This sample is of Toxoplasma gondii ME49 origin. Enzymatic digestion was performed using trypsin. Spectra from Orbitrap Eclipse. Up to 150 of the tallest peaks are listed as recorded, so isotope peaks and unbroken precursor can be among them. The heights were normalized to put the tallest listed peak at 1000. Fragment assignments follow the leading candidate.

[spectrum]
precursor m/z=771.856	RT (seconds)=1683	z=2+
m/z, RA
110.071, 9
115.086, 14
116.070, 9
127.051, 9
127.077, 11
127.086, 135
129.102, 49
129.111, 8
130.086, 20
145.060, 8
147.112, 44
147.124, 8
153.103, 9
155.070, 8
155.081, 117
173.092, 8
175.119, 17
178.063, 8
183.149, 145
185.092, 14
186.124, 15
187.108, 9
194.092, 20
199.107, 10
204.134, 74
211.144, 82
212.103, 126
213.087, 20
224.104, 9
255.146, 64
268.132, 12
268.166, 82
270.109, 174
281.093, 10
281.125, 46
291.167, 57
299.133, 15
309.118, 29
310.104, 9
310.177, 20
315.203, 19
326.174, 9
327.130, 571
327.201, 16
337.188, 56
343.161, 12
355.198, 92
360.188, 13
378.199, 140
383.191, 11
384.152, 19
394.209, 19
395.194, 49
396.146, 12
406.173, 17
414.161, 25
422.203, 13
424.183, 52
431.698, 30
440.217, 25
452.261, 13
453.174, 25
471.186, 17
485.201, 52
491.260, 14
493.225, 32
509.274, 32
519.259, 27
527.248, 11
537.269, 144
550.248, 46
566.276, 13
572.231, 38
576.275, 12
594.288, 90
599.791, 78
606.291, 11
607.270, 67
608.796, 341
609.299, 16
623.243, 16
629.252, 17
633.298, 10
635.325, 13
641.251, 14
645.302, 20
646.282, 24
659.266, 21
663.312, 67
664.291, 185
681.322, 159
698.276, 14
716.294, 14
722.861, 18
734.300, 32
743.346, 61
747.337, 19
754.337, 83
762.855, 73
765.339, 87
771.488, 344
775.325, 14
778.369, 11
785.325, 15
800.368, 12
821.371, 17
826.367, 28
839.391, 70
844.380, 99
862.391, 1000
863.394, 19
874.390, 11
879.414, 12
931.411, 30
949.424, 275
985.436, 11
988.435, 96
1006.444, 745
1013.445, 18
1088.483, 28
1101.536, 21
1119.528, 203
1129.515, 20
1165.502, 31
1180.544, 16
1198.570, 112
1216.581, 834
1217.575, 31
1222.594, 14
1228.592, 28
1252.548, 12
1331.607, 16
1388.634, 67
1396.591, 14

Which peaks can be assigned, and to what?
147.112: y1
204.134: y2
291.167: y3
378.199: y4
493.225: y5
550.248: y6
607.270: y7
664.291: y8
765.339: y9
862.391: y10
431.698: y10 2+
949.424: y11
1006.444: y12
1119.528: y13
1216.581: y14
608.796: y14 2+
1331.607: y15
1388.634: y16
743.346: y17 2+
155.081: b2
212.103: b3
327.130: b4
424.183: b5
537.269: b6
594.288: b7
681.322: b8
778.369: b9
879.414: b10
1165.502: b14
1252.548: b15
1396.591: b17
129.102: y1-H2O
130.086: y1-NH3
186.124: y2-H2O
187.108: y2-NH3
360.188: y4-H2O
646.282: y8-H2O
844.380: y10-H2O
931.411: y11-H2O
988.435: y12-H2O
1198.570: y14-H2O
599.791: y14-H2O 2+
194.092: b3-H2O
309.118: b4-H2O
406.173: b5-H2O
519.259: b6-H2O
576.275: b7-H2O
663.312: b8-H2O
127.086: a2
299.133: a4
509.274: a6
762.855: precursor-H2O 2+
127.051: GS-H2O internal
145.060: GS internal
183.149: PL-CO internal
185.092: SP internal
199.107: PT internal
211.144: PL internal
213.087: DP internal
268.166: PLG internal
270.109: PGD internal
326.174: DPL internal
343.161: GSPT internal
355.198: PLGS internal
383.191: GDPL internal
485.201: PTGGGD internal
609.299: y14 2+ isotope
863.394: y10 isotope
1217.575: y14 isotope

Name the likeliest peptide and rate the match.
GPGDPLGSPTGGGDSSGK
How sure: 0.99
Other candidates: none found

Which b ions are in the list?
b2, b3, b4, b5, b6, b7, b8, b9, b10, b14, b15 and b17.

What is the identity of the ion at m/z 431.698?
Identity of m/z 431.698: y10 2+ - the last 10 residues (PTGGGDSSGK), charge 2+.

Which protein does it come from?
Homeodomain-like domain protein (TGME49_233160, A0A125YTX0), residues 1438 to 1455.

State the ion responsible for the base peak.
The peak at m/z 862.391 is y10: the last 10 residues (PTGGGDSSGK), charge 1+.